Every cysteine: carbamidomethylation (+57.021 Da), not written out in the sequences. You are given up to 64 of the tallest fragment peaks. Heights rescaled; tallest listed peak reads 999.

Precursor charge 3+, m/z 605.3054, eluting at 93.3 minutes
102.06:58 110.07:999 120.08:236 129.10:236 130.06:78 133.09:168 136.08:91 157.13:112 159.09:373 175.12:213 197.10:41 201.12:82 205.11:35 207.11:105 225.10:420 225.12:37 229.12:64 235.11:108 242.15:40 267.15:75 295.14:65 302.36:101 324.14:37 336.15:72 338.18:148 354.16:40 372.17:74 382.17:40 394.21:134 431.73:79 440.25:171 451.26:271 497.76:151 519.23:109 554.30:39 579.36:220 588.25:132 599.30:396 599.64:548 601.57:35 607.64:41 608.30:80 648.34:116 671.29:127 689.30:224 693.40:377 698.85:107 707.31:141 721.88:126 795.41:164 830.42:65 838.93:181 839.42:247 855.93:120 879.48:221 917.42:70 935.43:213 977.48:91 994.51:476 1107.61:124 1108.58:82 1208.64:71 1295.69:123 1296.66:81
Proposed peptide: HSFFSTIDWNKLYR
Chance of being right: 0.99
Lower-ranked matches: none in contention
Modifications: none
Calculated monoisotopic mass: 1812.8948 Da
Mass error: -0.2 ppm
Explained intensity: 80%
Bond coverage: 13 of 13
Protein's organism: Homo sapiens
Observed mass: 1812.894 Da
Residues whose order the peaks leave open: none
Fragment annotation: [(110.07, "Imm-H"), (120.08, "Imm-F"), (136.08, "Imm-Y"), (159.09, "Imm-W"), (175.12, "y1"), (197.10, "a2"), (201.12, "internal-ID-CO"), (207.11, "internal-SF-CO"), (225.10, "b2"), (229.12, "internal-ID"), (235.11, "internal-SF"), (267.15, "internal-FF-CO"), (295.14, "internal-FF"), (338.18, "y2"), (354.16, "b6²⁺"), (372.17, "b3"), (382.17, "internal-SFF"), (431.73, "y6-NH3²⁺"), (440.25, "y6²⁺"), (451.26, "y3"), (497.76, "y7²⁺"), (519.23, "b4"), (554.30, "y8²⁺"), (579.36, "y4"), (588.25, "b5-H2O"), (599.30, "precursor-H2O³⁺"), (599.64, "precursor-NH3³⁺"), (648.34, "y10²⁺"), (689.30, "b6-H2O"), (693.40, "y5"), (707.31, "b6"), (721.88, "y11²⁺"), (795.41, "y12²⁺"), (830.42, "y13-NH3²⁺"), (838.93, "y13²⁺"), (879.48, "y6"), (917.42, "b8-H2O"), (935.43, "b8"), (977.48, "y7-NH3"), (994.51, "y7"), (1107.61, "y8"), (1208.64, "y9"), (1295.69, "y10")]

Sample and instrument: Species of origin: Homo sapiens. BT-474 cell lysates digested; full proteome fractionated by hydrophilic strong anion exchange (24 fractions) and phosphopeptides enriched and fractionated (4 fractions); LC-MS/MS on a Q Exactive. Recorded for this sample: material: cultured breast cancer cells. Proteins were digested with trypsin. Fragment ions were generated by HCD.